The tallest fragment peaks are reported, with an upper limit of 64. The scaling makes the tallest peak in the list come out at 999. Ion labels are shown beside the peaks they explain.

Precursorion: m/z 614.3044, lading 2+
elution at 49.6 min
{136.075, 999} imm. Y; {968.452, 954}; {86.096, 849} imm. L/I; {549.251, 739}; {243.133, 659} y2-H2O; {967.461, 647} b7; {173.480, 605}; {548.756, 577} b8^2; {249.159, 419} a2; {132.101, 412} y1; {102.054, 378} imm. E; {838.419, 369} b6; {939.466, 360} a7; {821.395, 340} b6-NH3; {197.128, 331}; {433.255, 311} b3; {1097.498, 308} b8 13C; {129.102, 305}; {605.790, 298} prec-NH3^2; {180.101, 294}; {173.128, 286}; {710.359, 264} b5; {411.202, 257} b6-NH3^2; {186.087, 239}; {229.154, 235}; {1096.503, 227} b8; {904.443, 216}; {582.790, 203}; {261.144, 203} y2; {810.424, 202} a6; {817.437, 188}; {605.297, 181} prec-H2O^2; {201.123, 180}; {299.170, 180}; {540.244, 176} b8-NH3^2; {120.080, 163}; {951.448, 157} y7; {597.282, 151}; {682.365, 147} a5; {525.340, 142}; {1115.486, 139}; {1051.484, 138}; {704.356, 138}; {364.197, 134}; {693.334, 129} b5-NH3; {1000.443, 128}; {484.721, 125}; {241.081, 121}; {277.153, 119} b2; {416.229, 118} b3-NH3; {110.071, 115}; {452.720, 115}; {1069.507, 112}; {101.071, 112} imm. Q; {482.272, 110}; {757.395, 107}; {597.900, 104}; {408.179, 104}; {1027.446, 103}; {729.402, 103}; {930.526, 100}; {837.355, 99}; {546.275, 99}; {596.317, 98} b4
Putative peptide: YLRYNQEEL [99%]
Modifications: none
Monoisotopic mass: 1226.5932 Da
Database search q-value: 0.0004
From protein: Nuclear receptor coactivator 2 (NCOA2, Q15596)
Species: Homo sapiens
Observed mass: 1226.594 Da
Order not shown by the fragments: Y1-L2

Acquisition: Sampled organism(s): Homo sapiens. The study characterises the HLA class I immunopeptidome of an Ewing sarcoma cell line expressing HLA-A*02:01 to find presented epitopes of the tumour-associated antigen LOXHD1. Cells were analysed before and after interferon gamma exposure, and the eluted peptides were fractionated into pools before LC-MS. Conditions of this sample: run type: fraction series; strain: SK-N-MC expressing HLA-A*02:01; material: cells; health: Ewing sarcoma; treatment: interferon gamma; dose: 100 IU/mL; time: 24 h; extract: HLA class I peptides (bb7.2 immunoprecipitation); fraction: 7. Take into account that no protease digestion was applied to these peptides. Note that the data were acquired on Orbitrap Fusion with HCD fragmentation.